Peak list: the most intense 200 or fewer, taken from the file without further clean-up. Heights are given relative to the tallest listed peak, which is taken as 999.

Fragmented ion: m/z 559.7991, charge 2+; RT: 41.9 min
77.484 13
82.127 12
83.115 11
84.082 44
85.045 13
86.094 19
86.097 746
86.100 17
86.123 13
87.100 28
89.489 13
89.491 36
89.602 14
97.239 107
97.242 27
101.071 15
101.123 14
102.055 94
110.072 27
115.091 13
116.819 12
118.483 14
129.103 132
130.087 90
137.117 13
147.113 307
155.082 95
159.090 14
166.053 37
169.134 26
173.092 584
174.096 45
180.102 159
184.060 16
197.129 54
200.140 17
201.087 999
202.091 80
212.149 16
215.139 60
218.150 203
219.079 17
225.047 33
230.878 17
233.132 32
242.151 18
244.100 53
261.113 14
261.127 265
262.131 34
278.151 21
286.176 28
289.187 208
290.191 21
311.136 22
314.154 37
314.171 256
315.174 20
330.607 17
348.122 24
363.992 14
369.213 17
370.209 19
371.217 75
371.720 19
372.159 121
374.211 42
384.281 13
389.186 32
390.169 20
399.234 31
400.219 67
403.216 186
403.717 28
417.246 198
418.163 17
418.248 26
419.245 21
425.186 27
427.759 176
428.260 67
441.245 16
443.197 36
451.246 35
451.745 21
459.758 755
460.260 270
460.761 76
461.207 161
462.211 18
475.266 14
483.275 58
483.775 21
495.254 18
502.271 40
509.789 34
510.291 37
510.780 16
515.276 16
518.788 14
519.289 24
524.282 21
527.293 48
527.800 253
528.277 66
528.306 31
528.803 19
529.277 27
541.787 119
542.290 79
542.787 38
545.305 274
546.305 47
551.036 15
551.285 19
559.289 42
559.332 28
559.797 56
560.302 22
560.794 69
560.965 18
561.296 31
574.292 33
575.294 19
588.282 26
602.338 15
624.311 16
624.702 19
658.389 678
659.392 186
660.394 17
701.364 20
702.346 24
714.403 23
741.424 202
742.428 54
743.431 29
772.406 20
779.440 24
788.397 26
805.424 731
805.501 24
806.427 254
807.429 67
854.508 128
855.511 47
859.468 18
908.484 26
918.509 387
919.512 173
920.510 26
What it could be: {"AEIM[Oxidation]LQQAAK": "almost certain"}
Formula: C47H83N13O16S; Calculated monoisotopic mass: 1117.5801 Da; Observed mass: 1117.584 Da; Order not fixed by the main ion series: none
Fragment assignments: 84.082 Imm-K-NH3; 86.097 Imm-L/I; 87.100 Imm-L/I+i; 101.071 Imm-Q; 102.055 Imm-E; 129.103 y1-H2O; 130.087 y1-NH3; 147.113 y1; 173.092 a2; 174.096 a2+i; 200.140 y2-H2O; 201.087 b2; 202.091 b2+i; 218.150 y2; 233.132 internal-IM[Oxidation]-CO; 242.151 internal-LQ; 261.127 internal-IM[Oxidation]; 262.131 internal-IM[Oxidation]+i; 286.176 a3; 289.187 y3; 290.191 y3+i; 314.171 b3; 315.174 b3+i; 370.209 internal-LQQ; 371.217 y7-CH4SO²⁺; 371.720 y7-CH4SO²⁺+i; 372.159 internal-EIM[Oxidation]-H2O; 374.211 internal-IM[Oxidation]L; 389.186 internal-M[Oxidation]LQ; 390.169 internal-EIM[Oxidation]; 399.234 y4-H2O; 400.219 y4-NH3; 403.216 y7²⁺; 403.717 y7²⁺+i; 417.246 y4; 418.248 y4+i; 427.759 y8-CH4SO²⁺; 428.260 y8-CH4SO²⁺+i; 441.245 internal-LQQA; 443.197 b4-H2O; 451.246 y8-NH3²⁺; 451.745 y8-NH3²⁺+i; 459.758 y8²⁺; 460.260 y8²⁺+i; 460.761 y8²⁺+2i; 461.207 b4; 462.211 b4+i; 502.271 internal-IM[Oxidation]LQ; 510.291 b5-CH4SO; 515.276 y9-H2O²⁺; 524.282 y9²⁺; 527.800 prec-CH4SO²⁺; 528.277 y5-NH3; 528.306 prec-CH4SO²⁺+i; 528.803 prec-CH4SO²⁺+2i; 529.277 y5-NH3+i; 545.305 y5; 546.305 y5+i; 551.285 prec-NH3²⁺; 559.797 prec²⁺; 560.302 prec²⁺+i; 574.292 b5; 575.294 b5+i; 658.389 y6; 659.392 y6+i; 660.394 y6+2i; 702.346 b6; 741.424 y7-CH4SO; 742.428 y7-CH4SO+i; 743.431 y7-CH4SO+2i; 788.397 y7-NH3; 805.424 y7; 806.427 y7+i; 807.429 y7+2i; 854.508 y8-CH4SO; 855.511 y8-CH4SO+i; 908.484 b9-CH4SO; 918.509 y8; 919.512 y8+i; 920.510 y8+2i

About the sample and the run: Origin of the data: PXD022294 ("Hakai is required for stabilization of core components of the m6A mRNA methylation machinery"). The sample under study is from Drosophila melanogaster. Recorded for this sample: strain: S2R+; material: cells; silac mix: Hakai knockdown (heavy) vs lacZ control knockdown (light), forward. Enzyme used for proteolysis: trypsin. Mass spectrometer: Q Exactive Plus. Fragmentation method: HCD.